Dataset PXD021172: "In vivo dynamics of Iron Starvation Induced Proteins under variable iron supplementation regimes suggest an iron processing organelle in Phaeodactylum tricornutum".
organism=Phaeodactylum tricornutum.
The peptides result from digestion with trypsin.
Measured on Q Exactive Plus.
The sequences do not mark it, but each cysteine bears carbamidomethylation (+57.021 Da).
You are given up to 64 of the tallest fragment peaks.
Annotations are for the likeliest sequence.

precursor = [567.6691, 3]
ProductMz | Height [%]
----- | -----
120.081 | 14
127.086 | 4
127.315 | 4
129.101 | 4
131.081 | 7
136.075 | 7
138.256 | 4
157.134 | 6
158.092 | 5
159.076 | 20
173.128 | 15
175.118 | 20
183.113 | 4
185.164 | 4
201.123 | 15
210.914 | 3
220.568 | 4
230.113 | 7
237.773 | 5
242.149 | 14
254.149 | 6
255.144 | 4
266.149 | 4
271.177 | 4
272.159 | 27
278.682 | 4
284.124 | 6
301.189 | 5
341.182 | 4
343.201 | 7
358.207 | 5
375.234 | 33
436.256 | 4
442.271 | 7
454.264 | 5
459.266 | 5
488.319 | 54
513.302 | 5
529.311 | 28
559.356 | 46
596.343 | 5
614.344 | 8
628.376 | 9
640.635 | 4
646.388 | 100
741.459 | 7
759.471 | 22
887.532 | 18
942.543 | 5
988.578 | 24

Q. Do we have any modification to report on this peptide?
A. Nope.

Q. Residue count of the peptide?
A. It contains 17 residues.

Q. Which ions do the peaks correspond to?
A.
m/z 646.39: y6
m/z 488.32: y4
m/z 559.36: y5
m/z 375.23: y3
m/z 272.16: b3
m/z 988.58: y10
m/z 759.47: y7
m/z 175.12: y1
m/z 159.08: b2
m/z 887.53: y9
m/z 201.12: int. TV
m/z 173.13: int. TV-CO
m/z 242.15: int. LQ
m/z 628.38: y6-H2O
m/z 614.34: b6
m/z 741.46: y7-H2O
m/z 131.08: a2
m/z 230.11: int. QT
m/z 254.15: b3-H2O
m/z 358.21: y3-NH3
m/z 513.30: b5
m/z 596.34: b6-H2O
m/z 158.09: y1-NH3
m/z 271.18: y2-NH3
m/z 183.11: int. TV-H2O

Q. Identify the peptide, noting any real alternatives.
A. TGILQTVTGALSAISLR
Est. probability: 0.99